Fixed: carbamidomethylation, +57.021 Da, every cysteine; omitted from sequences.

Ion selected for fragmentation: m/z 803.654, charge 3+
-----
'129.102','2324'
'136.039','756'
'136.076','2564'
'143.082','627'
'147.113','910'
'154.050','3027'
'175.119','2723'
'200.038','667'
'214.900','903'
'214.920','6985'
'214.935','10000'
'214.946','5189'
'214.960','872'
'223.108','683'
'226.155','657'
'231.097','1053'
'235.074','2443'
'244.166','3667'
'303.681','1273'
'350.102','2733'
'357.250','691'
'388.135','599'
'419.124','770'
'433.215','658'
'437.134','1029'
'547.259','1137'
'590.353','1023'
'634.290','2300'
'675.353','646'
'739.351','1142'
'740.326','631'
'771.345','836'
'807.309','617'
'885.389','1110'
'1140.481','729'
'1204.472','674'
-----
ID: SM(ox)DSYLNQSYGM(ox)DNHSGGGGGSR, strong, 90%
Modifications: oxidation on M2 and oxidation on M12
Elemental formula: C94H141N31O40S2
Theoretical neutral mass: 2407.9394 Da
Share of listed intensity explained: 30%
Protein's organism: Homo sapiens
Observed mass: 2407.940 Da
Fragment matches:
- 175.119: y1
- 433.215: y5
- 547.259: y7
- 634.290: y8
- 771.345: y9
- 885.389: y10
- 1204.472: y13
- 235.074: b2
- 350.102: b3
- 437.134: b4
- 1140.481: y13-CH4SO
- 419.124: b4-H2O
- 136.076: imm Y

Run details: Sample conditions: material: SDS-PAGE gel band of immunoprecipitate; treatment: immunoprecipitation with monoclonal antibody; extract: antibody pull-down, in-gel digest. Proteolytic enzyme: trypsin. Note that fragmentation was by HCD.